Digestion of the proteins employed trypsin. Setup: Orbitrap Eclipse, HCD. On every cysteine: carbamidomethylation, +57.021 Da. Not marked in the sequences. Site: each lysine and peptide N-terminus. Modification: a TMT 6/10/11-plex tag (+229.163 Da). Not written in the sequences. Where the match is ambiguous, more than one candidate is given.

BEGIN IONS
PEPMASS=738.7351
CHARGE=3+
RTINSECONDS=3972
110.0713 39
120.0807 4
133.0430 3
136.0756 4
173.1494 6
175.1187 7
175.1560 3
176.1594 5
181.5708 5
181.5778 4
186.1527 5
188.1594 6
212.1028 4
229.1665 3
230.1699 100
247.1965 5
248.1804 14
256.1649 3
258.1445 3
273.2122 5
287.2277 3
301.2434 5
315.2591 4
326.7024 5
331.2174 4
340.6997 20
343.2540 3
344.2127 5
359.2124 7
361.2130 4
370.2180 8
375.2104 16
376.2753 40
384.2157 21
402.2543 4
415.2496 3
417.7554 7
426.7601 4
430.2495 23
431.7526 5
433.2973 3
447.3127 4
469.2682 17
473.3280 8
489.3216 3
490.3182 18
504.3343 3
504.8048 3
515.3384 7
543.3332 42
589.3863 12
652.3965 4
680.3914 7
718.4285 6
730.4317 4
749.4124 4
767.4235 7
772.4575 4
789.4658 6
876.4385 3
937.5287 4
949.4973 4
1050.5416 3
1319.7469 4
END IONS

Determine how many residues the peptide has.
Peptide length = 16 residues.

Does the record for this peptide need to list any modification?
None.

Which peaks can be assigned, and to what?
376.2753 (y1 +K) | 490.3182 (y2 +N) | 589.3863 (y3 +V) | 718.4285 (y4 +E) | 789.4658 (y5 +A) | 949.4973 (y6 +C) | 1050.5416 (y7 +T) | 359.2124 (b1 +E) | 430.2495 (b2 +A) | 543.3332 (b3 +L) | 680.3914 (b4 +H) | 340.6997 (b4++) | 767.4235 (b5 +S) | 384.2157 (b5++) | 937.5287 (b7 +IG) | 469.2682 (b7++) | 749.4124 (b5-H2O) | 375.2104 (b5-H2O++) | 431.7526 (b6-H2O++) | 331.2174 (a1) | 402.2543 (a2) | 515.3384 (a3) | 652.3965 (a4) | 258.1445 (internal-SIG) | 110.0713 (imm H) | 133.0430 (imm C(cam)) | 230.1699 (whole tag)

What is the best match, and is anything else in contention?
EALHSIGVQTCAEVNK (prob. 0.99)

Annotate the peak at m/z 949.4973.
The ion at m/z 949.4973 is y6, corresponding to the last 6 residues (CAEVNK), charge 1+.

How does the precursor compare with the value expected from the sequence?
The deviation from the calculated m/z of 738.7366 is -2.0 ppm.